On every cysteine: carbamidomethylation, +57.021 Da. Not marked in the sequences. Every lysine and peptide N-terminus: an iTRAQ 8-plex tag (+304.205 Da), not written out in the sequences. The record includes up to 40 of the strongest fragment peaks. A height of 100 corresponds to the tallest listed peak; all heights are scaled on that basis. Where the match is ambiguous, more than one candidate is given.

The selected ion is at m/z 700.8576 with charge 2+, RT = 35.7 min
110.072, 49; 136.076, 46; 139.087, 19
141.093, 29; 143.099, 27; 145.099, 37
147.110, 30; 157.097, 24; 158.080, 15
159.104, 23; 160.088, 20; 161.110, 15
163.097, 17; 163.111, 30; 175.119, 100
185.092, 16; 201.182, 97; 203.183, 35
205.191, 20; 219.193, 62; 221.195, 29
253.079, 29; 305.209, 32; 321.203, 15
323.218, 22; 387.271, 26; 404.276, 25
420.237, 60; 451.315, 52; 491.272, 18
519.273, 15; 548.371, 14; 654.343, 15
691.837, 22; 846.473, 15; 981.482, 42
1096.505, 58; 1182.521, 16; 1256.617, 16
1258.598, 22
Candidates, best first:
1) DAYVECLAR (99%)
Chemical formula: C53[13C]7H97N16[15N]O19S
Mass error: -4.7 ppm
Matched intensity: 24%
Backbone bonds with an ion: 5 of 8
From protein: Moody, isoform C (C7M84_001151, A0A3R7QVT2)
Precursor neutral mass: 1399.701 Da
Order taken from the database: V4-E5, C6-A8
Fragment matches:
| m/z | ion |
|---|---|
| 175.12 | y1 +R |
| 519.27 | y4 +CLA |
| 981.48 | y8 |
| 420.24 | b1 +D |
| 491.27 | b2 +A |
| 654.34 | b3 +Y |
| 136.08 | imm. Y |

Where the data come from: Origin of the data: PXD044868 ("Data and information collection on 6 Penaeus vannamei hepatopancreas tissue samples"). Organism of origin: Penaeus vannamei. Hepatopancreas protein extraction, iTRAQ labelling of pooled subgroups (3 per group), LC-MS/MS on a Q Exactive HF. Protease for the digest: trypsin. What were the spectra measured on? Q Exactive HF.